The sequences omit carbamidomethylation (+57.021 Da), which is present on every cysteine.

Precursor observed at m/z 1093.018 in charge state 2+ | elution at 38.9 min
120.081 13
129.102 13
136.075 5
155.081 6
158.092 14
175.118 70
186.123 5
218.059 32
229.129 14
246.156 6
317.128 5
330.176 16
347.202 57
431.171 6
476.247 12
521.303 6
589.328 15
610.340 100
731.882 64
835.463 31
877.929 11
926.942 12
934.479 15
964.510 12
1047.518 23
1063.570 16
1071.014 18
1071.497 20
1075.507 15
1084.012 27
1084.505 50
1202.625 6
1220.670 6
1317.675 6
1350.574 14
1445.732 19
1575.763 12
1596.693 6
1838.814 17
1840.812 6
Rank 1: GCVNYEGADRVEFVIETAR
Probability: 99%
Competing matches: n/a
Calculated mass: 2184.0270 Da
Intensity explained: 80%
Taxon: Homo sapiens
Order not shown by the fragments: G1-C2, Y5-E6, G7-D9, F13-V14
Fragment matches:
175.12	y1
246.16	y2
347.20	y3
476.25	y4
589.33	y5
835.46	y7
964.51	y8
1063.57	y9
610.34	y10^2+
731.88	y13^2+
877.93	y15^2+
218.06	b2
317.13	b3
431.17	b4
1350.57	b12
1596.69	b14
1838.81	b16
158.09	y1-NH3
229.13	y2-NH3
330.18	y3-NH3
1317.68	y11-NH3
1445.73	y13-NH3
1084.01	precursor-H2O^2+
1084.51	precursor-NH3^2+
120.08	imm. F
136.08	imm. Y

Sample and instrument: In terms of species, the sample is from Homo sapiens. Recorded for this sample: run type: fraction series; strain: MHCC97H; material: cells; health: hepatocellular carcinoma; method: Q Exactive, data-dependent LC-MS/MS. Dissociation method: HCD.